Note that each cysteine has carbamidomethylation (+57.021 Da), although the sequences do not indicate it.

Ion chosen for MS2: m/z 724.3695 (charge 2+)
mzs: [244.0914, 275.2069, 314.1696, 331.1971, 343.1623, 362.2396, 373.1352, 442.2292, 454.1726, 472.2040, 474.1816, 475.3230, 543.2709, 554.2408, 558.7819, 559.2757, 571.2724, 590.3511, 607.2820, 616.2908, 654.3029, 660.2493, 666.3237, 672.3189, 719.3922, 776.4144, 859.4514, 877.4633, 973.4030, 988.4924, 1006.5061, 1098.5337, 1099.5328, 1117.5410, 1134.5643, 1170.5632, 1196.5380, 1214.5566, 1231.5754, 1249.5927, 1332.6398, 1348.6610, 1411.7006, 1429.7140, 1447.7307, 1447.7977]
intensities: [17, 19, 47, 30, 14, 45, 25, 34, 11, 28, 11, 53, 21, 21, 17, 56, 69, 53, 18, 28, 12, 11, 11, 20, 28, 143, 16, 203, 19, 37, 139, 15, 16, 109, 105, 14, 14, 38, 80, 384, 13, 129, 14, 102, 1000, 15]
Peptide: VVDQETGEDLSKK
Certainty: 99%
Modified residues: none
Error: +2.9 ppm
Bond coverage: 11 of 12
Taxon: Caulobacter vibrioides
Measured neutral mass: 1446.724 Da
Annotation: internal-DQ 244.0914, y2 275.2069, b3 314.1696, internal-VDQ 343.1623, y3 362.2396, internal-DQE 373.1352, b4 442.2292, internal-VDQE 472.2040, internal-DQET 474.1816, y4 475.3230, b5-NH3 554.2408, y10-H2O 2+ 558.7819, y10-NH3 2+ 559.2757, b5 571.2724, y5 590.3511, y11-H2O 2+ 616.2908, b6-H2O 654.3029, y12-NH3 2+ 666.3237, b6 672.3189, y6 719.3922, y7 776.4144, y8-H2O 859.4514, y8 877.4633, b9 973.4030, y9-H2O 988.4924, y9 1006.5061, y10-NH3 1117.5410, y10 1134.5643, y11-H2O 1231.5754, y11 1249.5927, y12 1348.6610, precursor 1447.7307

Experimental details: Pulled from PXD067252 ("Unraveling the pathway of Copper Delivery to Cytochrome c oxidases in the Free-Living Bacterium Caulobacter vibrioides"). The sample analysed here came from Caulobacter vibrioides NA1000. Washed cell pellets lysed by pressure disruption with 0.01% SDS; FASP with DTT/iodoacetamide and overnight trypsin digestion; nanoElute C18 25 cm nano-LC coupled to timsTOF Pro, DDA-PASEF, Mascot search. The sample: strain: NA1000; material: whole cells. The enzyme used for digestion was trypsin. Instrument: timsTOF Pro.